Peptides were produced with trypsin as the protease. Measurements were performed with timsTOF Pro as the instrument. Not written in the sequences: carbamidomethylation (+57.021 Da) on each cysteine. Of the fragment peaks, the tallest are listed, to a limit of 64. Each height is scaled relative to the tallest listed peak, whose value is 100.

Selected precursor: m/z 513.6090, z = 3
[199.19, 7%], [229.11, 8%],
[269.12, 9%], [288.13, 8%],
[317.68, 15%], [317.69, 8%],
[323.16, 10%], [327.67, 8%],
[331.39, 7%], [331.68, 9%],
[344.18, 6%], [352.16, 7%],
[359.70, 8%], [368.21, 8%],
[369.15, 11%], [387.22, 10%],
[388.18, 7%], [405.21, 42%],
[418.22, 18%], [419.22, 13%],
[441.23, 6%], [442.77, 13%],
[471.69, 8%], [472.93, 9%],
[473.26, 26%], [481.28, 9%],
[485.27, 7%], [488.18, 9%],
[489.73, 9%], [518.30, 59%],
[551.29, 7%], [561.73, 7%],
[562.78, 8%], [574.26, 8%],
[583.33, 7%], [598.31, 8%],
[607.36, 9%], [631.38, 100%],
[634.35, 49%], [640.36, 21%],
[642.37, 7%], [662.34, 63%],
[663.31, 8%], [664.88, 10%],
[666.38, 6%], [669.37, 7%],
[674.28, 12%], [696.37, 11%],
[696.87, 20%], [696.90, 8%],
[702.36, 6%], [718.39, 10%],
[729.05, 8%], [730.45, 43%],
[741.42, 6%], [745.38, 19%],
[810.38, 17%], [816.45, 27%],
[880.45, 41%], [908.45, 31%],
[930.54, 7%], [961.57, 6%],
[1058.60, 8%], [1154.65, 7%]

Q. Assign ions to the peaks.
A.
405.21 → y3
518.30 → y4
631.38 → y5
730.45 → y6
696.37 → y11 2+
418.22 → b3
662.34 → b5
908.45 → b7
388.18 → y3-NH3
323.16 → b5-NH3 2+
745.38 → b6-CH4SO
634.35 → a5
880.45 → a7
344.18 → int. ITE
368.21 → int. NRP

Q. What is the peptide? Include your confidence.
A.
#1 FNRPFM[+15.9949]VIITER 99%

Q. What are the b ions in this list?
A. b3, b5 and b7.

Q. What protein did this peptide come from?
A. Thyroxine-binding globulin (LOC116057271, A0A8D0AQL3, Sander lucioperca), residues 405 to 416 (not unique: other genes encoding it, 4).

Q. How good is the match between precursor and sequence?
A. The theoretical m/z is 513.6098, which gives an error of -1.5 ppm.

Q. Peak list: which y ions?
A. y3, y4, y5, y6 and y11.